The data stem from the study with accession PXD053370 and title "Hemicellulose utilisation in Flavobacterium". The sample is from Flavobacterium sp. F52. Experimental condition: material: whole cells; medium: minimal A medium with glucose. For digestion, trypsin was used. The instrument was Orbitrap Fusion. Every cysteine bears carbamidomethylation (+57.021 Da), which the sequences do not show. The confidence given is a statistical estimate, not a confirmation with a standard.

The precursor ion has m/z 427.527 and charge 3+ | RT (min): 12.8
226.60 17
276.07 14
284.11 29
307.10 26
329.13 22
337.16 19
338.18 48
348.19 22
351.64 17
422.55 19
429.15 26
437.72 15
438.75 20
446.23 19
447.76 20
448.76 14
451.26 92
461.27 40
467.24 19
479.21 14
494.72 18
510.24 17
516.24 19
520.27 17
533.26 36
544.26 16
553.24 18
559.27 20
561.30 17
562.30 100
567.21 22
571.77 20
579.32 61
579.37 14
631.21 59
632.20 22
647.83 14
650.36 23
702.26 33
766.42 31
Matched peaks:
y2 +YR	338.18
y3 +L	451.26
y4 +Q	579.32
y5 +A	650.36
b4	429.15
b6 +SD	631.21
b7 +A	702.26
y4-NH3	562.30
b6-CH4SO	567.21
b6-H2O++	307.10
Putative peptide: GHSM(+15.99)SDAQLYR (firm)
Intensity explained: 45%; Bonds covered: 5 of 10; Residues the ladder does not order: G1-M4, S5-D6, Y10-R11